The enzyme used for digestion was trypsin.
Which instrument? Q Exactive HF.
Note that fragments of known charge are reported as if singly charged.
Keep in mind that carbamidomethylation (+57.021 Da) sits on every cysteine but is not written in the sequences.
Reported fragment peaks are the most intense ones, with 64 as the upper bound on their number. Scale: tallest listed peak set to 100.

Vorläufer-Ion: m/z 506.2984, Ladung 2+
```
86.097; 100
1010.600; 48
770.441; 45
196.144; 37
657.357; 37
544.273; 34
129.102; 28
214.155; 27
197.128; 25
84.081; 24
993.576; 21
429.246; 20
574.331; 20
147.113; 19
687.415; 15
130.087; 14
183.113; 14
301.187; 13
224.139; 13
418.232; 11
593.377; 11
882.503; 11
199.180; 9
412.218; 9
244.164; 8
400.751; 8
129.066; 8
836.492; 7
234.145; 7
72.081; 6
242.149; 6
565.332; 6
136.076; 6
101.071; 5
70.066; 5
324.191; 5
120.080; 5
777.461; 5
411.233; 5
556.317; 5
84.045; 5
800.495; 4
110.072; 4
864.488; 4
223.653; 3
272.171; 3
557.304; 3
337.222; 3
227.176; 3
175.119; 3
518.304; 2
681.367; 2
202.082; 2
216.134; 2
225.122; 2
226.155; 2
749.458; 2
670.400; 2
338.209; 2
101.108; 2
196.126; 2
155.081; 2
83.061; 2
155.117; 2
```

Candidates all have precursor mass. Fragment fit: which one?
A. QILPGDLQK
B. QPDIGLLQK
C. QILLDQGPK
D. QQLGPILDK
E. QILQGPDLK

Choice C (QILLDQGPK). Counting the matched b and y ions gives 4 for A, 1 for B, 8 for C, 1 for D and 4 for E.

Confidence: strong
Fragment assignments:
mz,ion
147.11,y1
244.16,y2
301.19,y3
429.25,y4
544.27,y5
657.36,y6
770.44,y7
242.15,b2
129.10,y1-H2O
130.09,y1-NH3
226.16,y2-H2O
411.23,y4-H2O
412.22,y4-NH3
224.14,b2-H2O
225.12,b2-NH3
337.22,b3-H2O
338.21,b3-NH3
565.33,b5-H2O
101.07,a1
214.16,a2
155.08,GP internal
199.18,IL-CO internal
227.18,IL internal
70.07,imm. P
84.05,imm. Q-NH3
84.08,imm. K-NH3
86.10,imm. L/I
101.11,imm. K